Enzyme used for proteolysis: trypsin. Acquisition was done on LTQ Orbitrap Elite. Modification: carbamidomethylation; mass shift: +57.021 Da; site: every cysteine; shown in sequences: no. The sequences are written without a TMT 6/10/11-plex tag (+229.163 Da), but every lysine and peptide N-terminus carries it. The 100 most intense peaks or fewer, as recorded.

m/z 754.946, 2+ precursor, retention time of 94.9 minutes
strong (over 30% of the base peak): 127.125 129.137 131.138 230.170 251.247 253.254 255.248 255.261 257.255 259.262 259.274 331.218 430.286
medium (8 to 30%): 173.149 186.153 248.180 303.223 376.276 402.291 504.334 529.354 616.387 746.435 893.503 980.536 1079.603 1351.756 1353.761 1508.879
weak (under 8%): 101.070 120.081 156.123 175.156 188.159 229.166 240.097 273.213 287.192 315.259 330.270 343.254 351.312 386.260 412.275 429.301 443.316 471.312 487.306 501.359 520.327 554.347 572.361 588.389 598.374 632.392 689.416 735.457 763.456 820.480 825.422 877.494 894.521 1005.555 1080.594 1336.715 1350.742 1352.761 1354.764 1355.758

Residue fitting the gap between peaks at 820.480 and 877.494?
Gap: 57.014 | Match: glycine (G) | Residue mass: 57.021

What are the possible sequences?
{"TVVSFGGQQK": "99%"}

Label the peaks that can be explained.
230.170	cleaved tag
127.125	reporter ion
131.138	reporter ion
430.286	b2+
331.218	b1+
129.137	reporter ion
529.354	b3+
376.276	y1+
303.223	a1+
980.536	y7+
746.435	y5+
616.387	b4+
402.291	a2+
504.334	y2+
1508.879	parent+
893.503	y6+
1079.603	y8+
689.416	y4+
598.374	b4-H2O+
501.359	a3+
1005.555	b8+
877.494	b7+
632.392	y3+
763.456	b5+
820.480	b6+
120.081	imm F
588.389	a4+
735.457	a5+
412.275	b2-H2O+
487.306	y2-NH3+
101.070	imm Q